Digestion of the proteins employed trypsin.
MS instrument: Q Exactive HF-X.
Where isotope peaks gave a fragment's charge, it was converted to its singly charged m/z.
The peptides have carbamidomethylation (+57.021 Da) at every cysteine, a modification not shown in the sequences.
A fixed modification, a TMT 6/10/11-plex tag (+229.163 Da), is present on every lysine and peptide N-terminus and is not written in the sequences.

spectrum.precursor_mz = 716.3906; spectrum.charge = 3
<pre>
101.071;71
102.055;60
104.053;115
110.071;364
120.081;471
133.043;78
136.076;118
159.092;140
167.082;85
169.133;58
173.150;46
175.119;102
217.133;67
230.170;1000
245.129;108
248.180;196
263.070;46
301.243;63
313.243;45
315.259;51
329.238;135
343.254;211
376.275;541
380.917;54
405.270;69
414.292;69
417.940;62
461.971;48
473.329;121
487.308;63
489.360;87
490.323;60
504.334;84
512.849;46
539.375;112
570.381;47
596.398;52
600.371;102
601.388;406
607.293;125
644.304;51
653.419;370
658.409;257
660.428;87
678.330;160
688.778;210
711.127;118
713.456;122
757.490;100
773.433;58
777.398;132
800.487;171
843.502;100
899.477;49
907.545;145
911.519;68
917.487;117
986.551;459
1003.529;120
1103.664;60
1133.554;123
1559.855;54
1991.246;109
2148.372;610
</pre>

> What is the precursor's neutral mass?
Take the m/z, subtract 1.00728, multiply what remains by 3, and you get 2146.150 Da.

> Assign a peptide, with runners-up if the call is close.
LPVGGFADLMGSN(deam)GPQK
Probability: 0.99
Alternatives: n/a

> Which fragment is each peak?
immonium Q (101.07), immonium M (104.05), immonium F (120.08), whole tag (230.17), a1 (315.26), b1 (343.25), y1 (376.28), y2-NH3 (487.31), y2 (504.33), b3 (539.38), b4 (596.40), y3 (601.39), b5 (653.42), y4 (658.41), y5 (773.43), b6 (800.49), y7-H2O (899.48), y7 (917.49), b8 (986.55)

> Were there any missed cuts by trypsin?
There are none.

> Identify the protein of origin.
E3 ubiquitin-protein ligase Itchy homolog (ITCH, Q96J02), residues 837 to 853.

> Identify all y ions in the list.
y1, y2, y3, y4, y5 and y7.